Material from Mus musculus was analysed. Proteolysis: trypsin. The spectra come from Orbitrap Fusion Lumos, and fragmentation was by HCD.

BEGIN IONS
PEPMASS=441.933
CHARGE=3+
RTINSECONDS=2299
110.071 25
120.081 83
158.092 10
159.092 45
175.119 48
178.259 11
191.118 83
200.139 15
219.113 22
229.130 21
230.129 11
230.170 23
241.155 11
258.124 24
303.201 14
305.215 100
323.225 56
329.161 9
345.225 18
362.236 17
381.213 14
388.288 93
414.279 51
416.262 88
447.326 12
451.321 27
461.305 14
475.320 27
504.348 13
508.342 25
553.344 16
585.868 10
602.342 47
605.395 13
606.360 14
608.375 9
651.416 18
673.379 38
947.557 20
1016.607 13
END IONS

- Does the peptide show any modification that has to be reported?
  Yes, this peptide carries a TMTpro tag on K3.

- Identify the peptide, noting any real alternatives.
    AFK[TMTpro]AWAVAR (prob. 99%)

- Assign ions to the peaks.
  - 120.081: imm. F
- 158.092: y(1)-NH3
- 159.092: imm. W
- 175.119: y(1)
- 191.118: a(2)
- 219.113: b(2)
- 229.130: y(2)-NH3
- 230.129: internal AW-CO
- 258.124: internal AW
- 305.215: whole tag
- 329.161: internal AWA
- 345.225: y(3)
- 416.262: y(4)
- 504.348: internal K[TMTpro]A
- 553.344: y(7)^2+
- 602.342: y(5)
- 651.416: b(3)
- 673.379: y(6)

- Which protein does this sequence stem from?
  Albumin (Alb, P07724), residues 234 to 242; it is shared, with other genes numbering 1.

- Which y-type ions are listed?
  y1, y3, y4, y5, y6 and y7.

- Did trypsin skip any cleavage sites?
  Missed cleavages: 1; C-terminal to K3.